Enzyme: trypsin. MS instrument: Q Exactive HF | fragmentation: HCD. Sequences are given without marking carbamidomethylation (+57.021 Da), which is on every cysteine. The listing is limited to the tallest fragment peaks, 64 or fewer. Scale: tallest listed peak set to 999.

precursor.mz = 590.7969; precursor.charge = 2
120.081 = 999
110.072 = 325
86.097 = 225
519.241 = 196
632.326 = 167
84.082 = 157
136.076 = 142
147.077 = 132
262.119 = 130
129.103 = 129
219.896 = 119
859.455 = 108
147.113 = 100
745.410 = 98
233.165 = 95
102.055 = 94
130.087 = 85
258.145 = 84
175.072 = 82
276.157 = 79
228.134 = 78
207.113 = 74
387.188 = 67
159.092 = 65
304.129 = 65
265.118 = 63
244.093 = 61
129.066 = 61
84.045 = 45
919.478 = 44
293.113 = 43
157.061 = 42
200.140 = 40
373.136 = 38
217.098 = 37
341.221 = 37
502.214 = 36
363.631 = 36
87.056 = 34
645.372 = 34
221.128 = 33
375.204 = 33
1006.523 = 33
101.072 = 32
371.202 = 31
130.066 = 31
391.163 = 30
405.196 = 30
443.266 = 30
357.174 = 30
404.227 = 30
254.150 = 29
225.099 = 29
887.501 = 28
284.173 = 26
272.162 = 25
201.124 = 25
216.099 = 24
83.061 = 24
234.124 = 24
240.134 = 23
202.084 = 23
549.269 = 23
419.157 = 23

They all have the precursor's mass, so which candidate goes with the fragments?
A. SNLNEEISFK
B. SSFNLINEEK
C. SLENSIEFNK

Option B.

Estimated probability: 99%
Peaks accounted for: {"F immonium": 120.081, "L/I immonium": 86.097, "y4": 519.241, "y5": 632.326, "K-NH3 immonium": 84.082, "a2": 147.077, "int(FN)": 262.119, "y1-H2O": 129.103, "y7": 859.455, "y1": 147.113, "y6": 745.410, "E immonium": 102.055, "y1-NH3": 130.087, "y2-H2O": 258.145, "b2": 175.072, "y2": 276.157, "int(NL)": 228.134, "y3-H2O": 387.188, "b3-H2O": 304.129, "int(NE)": 244.093, "E-H2O immonium": 84.045, "b2-H2O": 157.061, "int(NL-CO)": 200.140, "int(NEE)": 373.136, "int(NLI)": 341.221, "y4-NH3": 502.214, "N immonium": 87.056, "int(FNL)": 375.204, "y8": 1006.523, "y3": 405.196, "int(NE-CO)": 216.099, "int(FN-CO)": 234.124, "b5": 549.269, "b4-NH3": 419.157}